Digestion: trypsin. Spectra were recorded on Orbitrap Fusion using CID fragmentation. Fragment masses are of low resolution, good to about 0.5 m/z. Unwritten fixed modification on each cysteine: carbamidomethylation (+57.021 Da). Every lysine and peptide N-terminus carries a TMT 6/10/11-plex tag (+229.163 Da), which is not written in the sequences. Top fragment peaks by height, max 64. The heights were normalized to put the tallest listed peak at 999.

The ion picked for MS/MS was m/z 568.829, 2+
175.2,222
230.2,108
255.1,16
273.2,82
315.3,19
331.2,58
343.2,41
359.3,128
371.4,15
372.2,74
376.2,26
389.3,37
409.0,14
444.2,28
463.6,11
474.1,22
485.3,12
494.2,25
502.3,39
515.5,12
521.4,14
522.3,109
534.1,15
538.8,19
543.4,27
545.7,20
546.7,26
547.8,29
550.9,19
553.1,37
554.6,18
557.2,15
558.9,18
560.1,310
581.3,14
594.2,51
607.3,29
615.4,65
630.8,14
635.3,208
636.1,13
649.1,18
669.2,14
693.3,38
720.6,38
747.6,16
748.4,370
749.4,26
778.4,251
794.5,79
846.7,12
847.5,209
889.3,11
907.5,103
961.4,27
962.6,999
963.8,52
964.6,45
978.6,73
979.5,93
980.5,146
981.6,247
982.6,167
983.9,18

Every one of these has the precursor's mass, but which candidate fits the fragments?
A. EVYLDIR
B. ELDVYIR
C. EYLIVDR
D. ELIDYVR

C, EYLIVDR.

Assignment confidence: 99%
Peak assignments: 175.2 -> y1 | 273.2 -> y2-NH3 | 331.2 -> a1 | 359.3 -> b1 | 372.2 -> y3-NH3 | 389.3 -> y3 | 502.3 -> y4 | 522.3 -> b2 | 560.1 -> parent-H2O^2+ | 607.3 -> a3 | 615.4 -> y5 | 635.3 -> b3 | 636.1 -> b3 13C | 748.4 -> b4 | 749.4 -> b4 13C | 778.4 -> y6 | 847.5 -> b5 | 962.6 -> b6 | 963.8 -> b6 13C